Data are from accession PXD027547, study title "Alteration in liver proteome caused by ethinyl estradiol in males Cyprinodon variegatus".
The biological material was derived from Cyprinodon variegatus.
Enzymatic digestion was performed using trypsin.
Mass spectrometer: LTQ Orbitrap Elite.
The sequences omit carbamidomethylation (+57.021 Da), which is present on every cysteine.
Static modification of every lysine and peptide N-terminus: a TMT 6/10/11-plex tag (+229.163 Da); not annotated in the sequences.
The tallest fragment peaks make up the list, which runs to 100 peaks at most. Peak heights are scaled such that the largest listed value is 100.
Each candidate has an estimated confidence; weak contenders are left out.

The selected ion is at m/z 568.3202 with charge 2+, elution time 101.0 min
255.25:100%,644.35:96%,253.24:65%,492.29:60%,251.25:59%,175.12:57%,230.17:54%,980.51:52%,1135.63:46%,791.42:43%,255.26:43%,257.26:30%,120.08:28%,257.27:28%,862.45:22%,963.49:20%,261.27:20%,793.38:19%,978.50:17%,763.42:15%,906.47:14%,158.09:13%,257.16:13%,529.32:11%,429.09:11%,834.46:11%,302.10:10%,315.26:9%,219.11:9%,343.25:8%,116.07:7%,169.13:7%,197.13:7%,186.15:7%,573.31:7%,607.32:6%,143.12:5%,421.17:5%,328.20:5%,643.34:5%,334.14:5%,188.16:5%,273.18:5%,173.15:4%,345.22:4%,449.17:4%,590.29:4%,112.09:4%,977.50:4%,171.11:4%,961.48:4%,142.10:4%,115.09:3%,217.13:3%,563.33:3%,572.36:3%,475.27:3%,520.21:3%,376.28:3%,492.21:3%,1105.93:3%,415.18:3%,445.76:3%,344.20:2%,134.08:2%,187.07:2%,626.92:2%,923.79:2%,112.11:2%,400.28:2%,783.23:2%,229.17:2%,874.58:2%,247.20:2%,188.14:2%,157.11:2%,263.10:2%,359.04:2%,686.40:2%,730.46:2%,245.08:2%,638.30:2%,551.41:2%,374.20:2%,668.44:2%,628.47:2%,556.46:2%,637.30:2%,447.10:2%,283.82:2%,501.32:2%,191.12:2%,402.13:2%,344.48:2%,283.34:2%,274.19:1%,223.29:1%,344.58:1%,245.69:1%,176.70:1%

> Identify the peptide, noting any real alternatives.
LGEDFAVR, 0.99

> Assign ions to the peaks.
175.12 y1
274.19 y2
345.22 y3
492.29 y4
607.32 y5
793.38 y7
343.25 b1
400.28 b2
529.32 b3
644.35 b4
791.42 b5
862.45 b6
157.11 y1-H2O
158.09 y1-NH3
257.16 y2-NH3
328.20 y3-NH3
475.27 y4-NH3
590.29 y5-NH3
315.26 a1
501.32 a3
763.42 a5
834.46 a6
1135.63 p
302.10 internal GED
334.14 internal DFA
449.17 internal GEDF
112.09 Imm-R-NH3
120.08 Imm-F
230.17 intact tag

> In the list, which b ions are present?
b1, b2, b3, b4, b5 and b6.

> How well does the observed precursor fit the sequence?
By calculation the m/z is 568.3191, which means an error of +2.0 ppm.